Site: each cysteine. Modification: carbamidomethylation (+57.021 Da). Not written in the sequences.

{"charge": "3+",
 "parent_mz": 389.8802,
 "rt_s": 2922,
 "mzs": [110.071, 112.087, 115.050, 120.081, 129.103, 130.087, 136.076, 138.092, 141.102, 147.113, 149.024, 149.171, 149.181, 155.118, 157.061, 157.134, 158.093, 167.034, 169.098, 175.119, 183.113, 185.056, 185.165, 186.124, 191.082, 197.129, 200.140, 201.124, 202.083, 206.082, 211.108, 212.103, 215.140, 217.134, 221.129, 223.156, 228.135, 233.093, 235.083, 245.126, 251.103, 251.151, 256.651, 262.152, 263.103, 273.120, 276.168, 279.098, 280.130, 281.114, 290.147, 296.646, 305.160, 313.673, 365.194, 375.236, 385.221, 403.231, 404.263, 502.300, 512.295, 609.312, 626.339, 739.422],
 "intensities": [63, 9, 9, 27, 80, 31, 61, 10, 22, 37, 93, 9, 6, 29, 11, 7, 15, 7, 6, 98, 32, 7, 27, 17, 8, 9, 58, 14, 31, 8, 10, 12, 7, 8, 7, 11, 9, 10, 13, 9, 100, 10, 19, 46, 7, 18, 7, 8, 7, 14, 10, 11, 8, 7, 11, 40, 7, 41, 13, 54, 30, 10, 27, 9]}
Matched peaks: 175.119 -> y1 +R; 262.152 -> y2 +S; 375.236 -> y3 +I; 512.295 -> y4 +H; 256.651 -> y4^2; 626.339 -> y5 +N; 313.673 -> y5^2; 739.422 -> y6 +L; 228.135 -> b2 +NL; 158.093 -> y1-17; 245.126 -> y2-17; 609.312 -> y5-17; 305.160 -> y5-17^2; 211.108 -> b2-17; 200.140 -> a2; 365.194 -> int LNH; 110.071 -> Imm-H; 112.087 -> Imm-R-17
Proposed peptide: NLSNLNHISR, probability 99%
Explained intensity: 33% | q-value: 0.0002 | Species: Fusobacterium nucleatum | Precursor neutral mass: 1166.619 Da | Order taken from the database: N1-L2, S3-N4

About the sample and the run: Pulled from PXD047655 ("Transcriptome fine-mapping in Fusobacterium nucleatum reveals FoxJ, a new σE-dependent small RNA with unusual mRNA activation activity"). This one is from Fusobacterium nucleatum subsp. nucleatum ATCC 23726. The digesting enzyme was trypsin. Measured on Orbitrap Fusion (HCD).